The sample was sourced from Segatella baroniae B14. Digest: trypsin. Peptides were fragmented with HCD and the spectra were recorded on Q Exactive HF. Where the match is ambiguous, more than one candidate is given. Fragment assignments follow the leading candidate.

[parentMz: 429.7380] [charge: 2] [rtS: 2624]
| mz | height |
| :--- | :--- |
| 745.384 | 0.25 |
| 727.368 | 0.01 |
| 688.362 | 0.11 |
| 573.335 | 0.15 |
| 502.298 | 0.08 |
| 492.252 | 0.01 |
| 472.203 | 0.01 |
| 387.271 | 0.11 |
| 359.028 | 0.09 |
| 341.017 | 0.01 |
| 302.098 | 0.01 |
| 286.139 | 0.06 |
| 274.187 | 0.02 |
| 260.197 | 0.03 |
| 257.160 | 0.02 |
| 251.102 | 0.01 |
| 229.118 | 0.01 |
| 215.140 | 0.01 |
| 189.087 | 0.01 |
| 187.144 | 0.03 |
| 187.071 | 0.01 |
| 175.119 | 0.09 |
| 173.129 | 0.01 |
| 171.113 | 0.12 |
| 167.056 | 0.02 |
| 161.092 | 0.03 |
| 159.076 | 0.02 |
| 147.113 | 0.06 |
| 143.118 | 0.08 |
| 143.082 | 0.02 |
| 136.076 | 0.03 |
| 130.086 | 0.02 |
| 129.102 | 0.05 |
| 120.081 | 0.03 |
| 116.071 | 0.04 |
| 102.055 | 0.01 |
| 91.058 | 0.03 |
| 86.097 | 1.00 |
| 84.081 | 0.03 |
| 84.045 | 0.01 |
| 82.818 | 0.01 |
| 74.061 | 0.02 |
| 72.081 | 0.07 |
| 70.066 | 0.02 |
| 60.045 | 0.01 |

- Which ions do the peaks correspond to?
  175.119 = y1+ +R, 274.187 = y2+ +V, 387.271 = y3+ +L, 502.298 = y4+ +D, 573.335 = y5+ +A, 688.362 = y6+ +D, 745.384 = y7+ +G, 171.113 = b2+ +LG, 286.139 = b3+ +D, 472.203 = b5+ +AD, 257.160 = y2-NH3+, 727.368 = y7-H2O+, 143.118 = a2+, 159.076 = internal DA-CO, 187.071 = internal DA, 229.118 = internal DL, 302.098 = internal DAD, 72.081 = V immonium, 86.097 = L/I immonium

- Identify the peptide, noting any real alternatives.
  - LGDADLVR (confidence 99%)